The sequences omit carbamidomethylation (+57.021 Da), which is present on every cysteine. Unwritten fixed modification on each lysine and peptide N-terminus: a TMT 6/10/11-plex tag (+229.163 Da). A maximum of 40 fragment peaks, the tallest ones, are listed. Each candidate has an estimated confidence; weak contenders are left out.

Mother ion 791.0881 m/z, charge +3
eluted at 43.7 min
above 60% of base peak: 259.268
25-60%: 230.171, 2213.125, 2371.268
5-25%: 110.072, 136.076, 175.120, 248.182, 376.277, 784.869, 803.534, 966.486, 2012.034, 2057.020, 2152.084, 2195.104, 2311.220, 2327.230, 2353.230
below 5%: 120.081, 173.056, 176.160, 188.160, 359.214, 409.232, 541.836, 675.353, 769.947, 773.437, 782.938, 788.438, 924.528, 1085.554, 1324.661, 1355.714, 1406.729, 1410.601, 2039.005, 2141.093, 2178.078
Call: ENTTIVEGAGETDKISAR with a sodium ion in place of a proton (+21.982 Da) (unlocalised)
Confidence: 0.40
Measured neutral mass: 2370.242 Da
Fragment annotation:
p	2371.268
tag ion	230.171
y1	175.120
y5	803.534
b5	788.438
b1	359.214
y11	1355.714
b4	675.353

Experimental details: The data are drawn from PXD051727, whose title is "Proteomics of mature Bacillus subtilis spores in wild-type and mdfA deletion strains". The specimen is from Bacillus subtilis PY79. Sample details: strain: PY79; material: mature spores; extract: high pH reversed-phase peptide fraction; fraction: 1. For digestion, trypsin was used. Instrument: Orbitrap Fusion.